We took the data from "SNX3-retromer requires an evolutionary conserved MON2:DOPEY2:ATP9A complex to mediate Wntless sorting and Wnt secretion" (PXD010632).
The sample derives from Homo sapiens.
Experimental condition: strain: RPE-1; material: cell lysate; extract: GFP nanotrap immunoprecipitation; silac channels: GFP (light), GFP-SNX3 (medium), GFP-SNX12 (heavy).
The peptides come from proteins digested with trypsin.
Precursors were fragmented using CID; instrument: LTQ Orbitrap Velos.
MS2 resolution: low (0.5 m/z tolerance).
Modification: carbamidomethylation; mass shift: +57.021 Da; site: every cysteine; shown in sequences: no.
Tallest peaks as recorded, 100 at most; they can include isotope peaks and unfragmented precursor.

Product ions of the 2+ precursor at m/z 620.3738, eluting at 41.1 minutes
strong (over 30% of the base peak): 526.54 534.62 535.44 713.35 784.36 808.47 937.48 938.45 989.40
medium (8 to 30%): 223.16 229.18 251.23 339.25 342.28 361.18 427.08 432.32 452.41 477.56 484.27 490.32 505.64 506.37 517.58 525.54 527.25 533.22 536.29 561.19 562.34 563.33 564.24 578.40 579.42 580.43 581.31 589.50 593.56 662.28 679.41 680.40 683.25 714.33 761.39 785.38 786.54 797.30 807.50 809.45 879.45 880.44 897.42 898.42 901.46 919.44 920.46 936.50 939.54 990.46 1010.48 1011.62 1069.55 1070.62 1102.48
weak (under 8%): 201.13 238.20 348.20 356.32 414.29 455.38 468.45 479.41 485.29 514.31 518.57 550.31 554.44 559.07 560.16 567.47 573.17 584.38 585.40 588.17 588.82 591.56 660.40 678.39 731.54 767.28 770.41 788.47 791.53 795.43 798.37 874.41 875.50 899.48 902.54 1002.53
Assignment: GIK[Label:2H(4)]EEVQLTSK[Label:2H(4)]
Confidence: 0.99
Lower-ranked matches: none found
Modifications: a SILAC label on K3 and a SILAC label on K11; Mass error: +0.7 ppm; Matched intensity: 37%; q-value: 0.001; From protein: Stalled ribosome sensor GCN1 (GCN1, Q92616); Residues: 819-829; Protein's organism: Homo sapiens; Stretches of unproven order: G1-I2, S10-K11
What each peak is:
535.44 y9^2+
937.48 y8
808.47 y7
938.45 y8 isotope
526.54 y9-18^2+
809.45 y7 isotope
679.41 y6
580.43 y5
1069.55 y9
432.32 b4
919.44 y8-18
1070.62 y9 isotope
452.41 y4
680.40 y6 isotope
901.46 b8
339.25 y3
414.29 b4-18
660.40 b6
770.41 b7-18
1002.53 b9
788.47 b7
791.53 y7-17
238.20 y2
902.54 b8 isotope